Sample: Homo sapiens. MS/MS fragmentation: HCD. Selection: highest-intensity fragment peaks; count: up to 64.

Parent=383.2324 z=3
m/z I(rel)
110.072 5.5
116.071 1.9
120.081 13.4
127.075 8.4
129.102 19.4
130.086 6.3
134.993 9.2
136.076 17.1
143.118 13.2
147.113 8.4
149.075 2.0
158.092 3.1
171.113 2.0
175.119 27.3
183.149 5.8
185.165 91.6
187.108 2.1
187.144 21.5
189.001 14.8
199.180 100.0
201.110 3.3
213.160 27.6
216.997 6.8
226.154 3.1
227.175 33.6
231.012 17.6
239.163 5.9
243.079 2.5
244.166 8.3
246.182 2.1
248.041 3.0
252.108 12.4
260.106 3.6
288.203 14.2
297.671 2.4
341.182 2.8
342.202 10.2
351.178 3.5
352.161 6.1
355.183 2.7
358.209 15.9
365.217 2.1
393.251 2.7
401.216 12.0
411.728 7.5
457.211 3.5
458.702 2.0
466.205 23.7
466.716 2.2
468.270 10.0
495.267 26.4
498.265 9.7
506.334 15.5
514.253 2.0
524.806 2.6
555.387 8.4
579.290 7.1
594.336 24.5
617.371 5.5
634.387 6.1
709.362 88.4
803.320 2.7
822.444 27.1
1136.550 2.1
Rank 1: VLLIDVHNPK (confident, 99%)
Chemical formula: C53H90N14O14
Intensity explained: 67%
Cleavages seen: 9 of 9
Observed mass: 1146.675 Da
Stretches of unproven order: none
Identified fragments:
110.072  imm H
129.102  y1-H2O
130.086  y1-NH3
147.113  y1
185.165  a2
199.180  internal-LL-CO
213.160  b2
226.154  y2-H2O
227.175  internal-LL
244.166  y2
252.108  internal-HN
297.671  y5++
341.182  y3-NH3
342.202  internal-LID
351.178  internal-VHN
352.161  internal-DVH
355.183  y6++
358.209  y3
411.728  y7++
466.205  internal-DVHN
468.270  y8++
495.267  y4
524.806  y9++
594.336  y5
709.362  y6
822.444  y7